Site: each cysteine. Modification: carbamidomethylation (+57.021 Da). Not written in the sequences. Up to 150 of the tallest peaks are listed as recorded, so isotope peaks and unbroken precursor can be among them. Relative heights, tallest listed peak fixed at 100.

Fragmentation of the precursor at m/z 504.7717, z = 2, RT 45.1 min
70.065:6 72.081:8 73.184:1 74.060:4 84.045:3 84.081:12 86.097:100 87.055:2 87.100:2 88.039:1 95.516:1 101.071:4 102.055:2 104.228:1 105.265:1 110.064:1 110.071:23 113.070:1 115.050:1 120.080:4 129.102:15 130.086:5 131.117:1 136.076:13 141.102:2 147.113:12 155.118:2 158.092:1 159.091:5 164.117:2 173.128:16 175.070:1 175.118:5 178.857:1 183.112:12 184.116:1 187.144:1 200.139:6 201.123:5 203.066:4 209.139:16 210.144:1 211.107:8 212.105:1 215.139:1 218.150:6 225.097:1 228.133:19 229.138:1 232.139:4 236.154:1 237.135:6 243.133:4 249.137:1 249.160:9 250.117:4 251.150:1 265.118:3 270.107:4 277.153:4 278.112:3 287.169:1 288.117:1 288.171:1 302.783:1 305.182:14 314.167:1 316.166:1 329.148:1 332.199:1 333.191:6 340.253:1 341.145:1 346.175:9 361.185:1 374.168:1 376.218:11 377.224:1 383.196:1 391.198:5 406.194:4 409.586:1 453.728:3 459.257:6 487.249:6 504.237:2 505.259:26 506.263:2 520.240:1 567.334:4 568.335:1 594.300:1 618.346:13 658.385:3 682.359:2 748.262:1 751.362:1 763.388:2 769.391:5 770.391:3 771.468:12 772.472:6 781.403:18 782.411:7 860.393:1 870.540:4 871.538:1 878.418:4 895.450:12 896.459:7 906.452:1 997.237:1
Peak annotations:
147.113 → y1
218.150 → y2
305.182 → y3
376.218 → y4
618.346 → y6
781.403 → y7
895.450 → y8
228.133 → b2
391.198 → b3
129.102 → y1-H2O
130.086 → y1-NH3
201.123 → y2-NH3
287.169 → y3-H2O
763.388 → y7-H2O
878.418 → y8-NH3
211.107 → b2-NH3
374.168 → b3-NH3
487.249 → b4-NH3
200.139 → a2
215.139 → int IE-CO
243.133 → int IE
249.160 → int YI-CO
250.117 → int NY-CO
270.107 → int EAS-H2O
277.153 → int YI
278.112 → int NY
288.117 → int EAS
406.194 → int YIE
520.240 → int NYIE
84.045 → immonium E-H2O
84.081 → immonium K-NH3
86.097 → immonium L/I
87.055 → immonium N
102.055 → immonium E
136.076 → immonium Y
87.100 → immonium L/I M+1
229.138 → b2 M+1
377.224 → y4 M+1
782.411 → y7 M+1
896.459 → y8 M+1
Best candidate: INYIEASAK
Assignment confidence: 99%
Competing matches: none in contention
Monoisotopic mass: 1007.5288 Da | Share of listed intensity explained: 57% | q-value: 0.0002 | Protein's organism: Mytilus edulis | Neutral mass: 1007.529 Da | Residues whose order the peaks leave open: I4-E5

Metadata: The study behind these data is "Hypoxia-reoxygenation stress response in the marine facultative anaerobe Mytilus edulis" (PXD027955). Sample from Mytilus edulis. Cleaved with trypsin. The instrument in this experiment was Q Exactive.